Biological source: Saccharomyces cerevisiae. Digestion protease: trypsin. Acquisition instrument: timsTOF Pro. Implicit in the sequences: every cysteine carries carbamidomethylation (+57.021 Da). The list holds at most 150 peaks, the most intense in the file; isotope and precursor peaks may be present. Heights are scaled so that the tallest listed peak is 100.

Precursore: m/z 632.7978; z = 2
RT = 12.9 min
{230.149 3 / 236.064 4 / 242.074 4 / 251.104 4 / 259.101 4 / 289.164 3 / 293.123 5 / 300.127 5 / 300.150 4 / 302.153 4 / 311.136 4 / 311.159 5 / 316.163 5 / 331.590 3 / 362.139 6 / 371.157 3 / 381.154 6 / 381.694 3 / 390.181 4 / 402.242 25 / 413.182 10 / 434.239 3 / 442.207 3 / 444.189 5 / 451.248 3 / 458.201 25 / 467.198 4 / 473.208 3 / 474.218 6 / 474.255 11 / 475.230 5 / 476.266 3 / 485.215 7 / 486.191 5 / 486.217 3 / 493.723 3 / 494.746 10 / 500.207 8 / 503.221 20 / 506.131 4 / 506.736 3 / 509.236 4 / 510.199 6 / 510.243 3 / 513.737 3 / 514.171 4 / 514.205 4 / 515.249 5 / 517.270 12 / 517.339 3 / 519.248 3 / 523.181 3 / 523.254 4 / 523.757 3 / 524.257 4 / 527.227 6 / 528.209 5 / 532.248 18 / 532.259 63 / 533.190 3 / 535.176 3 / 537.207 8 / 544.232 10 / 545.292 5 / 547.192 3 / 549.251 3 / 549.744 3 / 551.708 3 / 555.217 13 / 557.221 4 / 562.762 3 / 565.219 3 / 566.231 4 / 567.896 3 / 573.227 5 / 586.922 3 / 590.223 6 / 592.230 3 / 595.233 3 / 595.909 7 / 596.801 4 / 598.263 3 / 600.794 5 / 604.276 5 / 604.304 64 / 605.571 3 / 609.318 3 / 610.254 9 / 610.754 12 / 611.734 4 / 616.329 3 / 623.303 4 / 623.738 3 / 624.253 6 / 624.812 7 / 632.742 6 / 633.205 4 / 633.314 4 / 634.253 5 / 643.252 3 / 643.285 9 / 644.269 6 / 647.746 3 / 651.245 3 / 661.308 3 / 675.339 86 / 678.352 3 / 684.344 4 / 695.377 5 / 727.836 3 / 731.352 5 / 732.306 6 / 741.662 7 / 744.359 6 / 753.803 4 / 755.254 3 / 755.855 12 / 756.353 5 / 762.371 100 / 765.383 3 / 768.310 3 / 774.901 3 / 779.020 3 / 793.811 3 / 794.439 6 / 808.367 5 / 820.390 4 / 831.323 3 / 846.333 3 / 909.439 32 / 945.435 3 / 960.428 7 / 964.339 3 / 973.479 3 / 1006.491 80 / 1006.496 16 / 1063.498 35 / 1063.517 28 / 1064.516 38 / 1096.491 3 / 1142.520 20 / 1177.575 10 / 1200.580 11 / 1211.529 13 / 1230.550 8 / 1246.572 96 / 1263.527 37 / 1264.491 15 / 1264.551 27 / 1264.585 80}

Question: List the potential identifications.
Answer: SNGPFSASDLNR, firm

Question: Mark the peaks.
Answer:
* 242.074 = b3-NH3
* 259.101 = b3
* 289.164 = y2
* 381.694 = y7++
* 402.242 = y3
* 475.230 = a5
* 485.215 = b5-H2O
* 486.191 = b5-NH3
* 486.217 = b5-H2O iso1
* 494.746 = y9-H2O++
* 503.221 = b5
* 517.270 = y4
* 523.254 = y10-H2O++
* 523.757 = y10-H2O++ iso1
* 532.259 = y10++
* 573.227 = b6-NH3
* 604.304 = y5
* 643.285 = b7-H2O
* 644.269 = b7-NH3
* 675.339 = y6
* 744.359 = y7-H2O
* 762.371 = y7
* 846.333 = b9-NH3
* 909.439 = y8
* 1006.496 = y9
* 1063.517 = y10
* 1177.575 = y11
* 1264.585 = precursor

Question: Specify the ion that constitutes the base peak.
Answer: For m/z 762.371, the assignment is y7: the last 7 residues (SASDLNR), charge 1+.